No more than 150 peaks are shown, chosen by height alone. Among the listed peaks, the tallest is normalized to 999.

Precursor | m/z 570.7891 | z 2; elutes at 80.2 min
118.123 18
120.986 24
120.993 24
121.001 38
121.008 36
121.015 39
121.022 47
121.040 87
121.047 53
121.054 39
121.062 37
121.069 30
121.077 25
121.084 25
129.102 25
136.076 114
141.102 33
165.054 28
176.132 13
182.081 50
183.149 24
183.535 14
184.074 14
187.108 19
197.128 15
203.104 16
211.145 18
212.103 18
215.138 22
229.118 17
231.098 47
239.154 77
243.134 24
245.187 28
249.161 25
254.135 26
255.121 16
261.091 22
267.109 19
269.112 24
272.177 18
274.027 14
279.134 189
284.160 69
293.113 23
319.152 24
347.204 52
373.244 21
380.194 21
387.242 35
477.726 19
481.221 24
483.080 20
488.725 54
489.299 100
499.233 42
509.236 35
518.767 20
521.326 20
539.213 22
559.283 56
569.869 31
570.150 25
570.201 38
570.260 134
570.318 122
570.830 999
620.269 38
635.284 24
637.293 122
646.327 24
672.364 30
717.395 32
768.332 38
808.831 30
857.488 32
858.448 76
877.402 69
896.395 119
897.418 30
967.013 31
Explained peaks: y2 +LI 245.187; y3 +Q 373.244; b2 +HE 267.109; b3 +L 380.194; b4 +E 509.236; b4^2 255.121; b5 +Q 637.293; b5^2 319.152; b6 +M 768.332; b7 +Q 896.395; b5-17 620.269
Proposed sequence: HELEQMQLI
Probability correct: 0.99
Precursor neutral mass: 1139.564 Da

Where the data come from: Taxon: Homo sapiens. The sample: material: primary tumor tissue (large intestine); clinical group: mucinous adenocarcinoma; extract: HLA class I peptides (W6/32 immunoprecipitation). Enzyme field: none; sample not digested. The measurements were made on Orbitrap Ascend.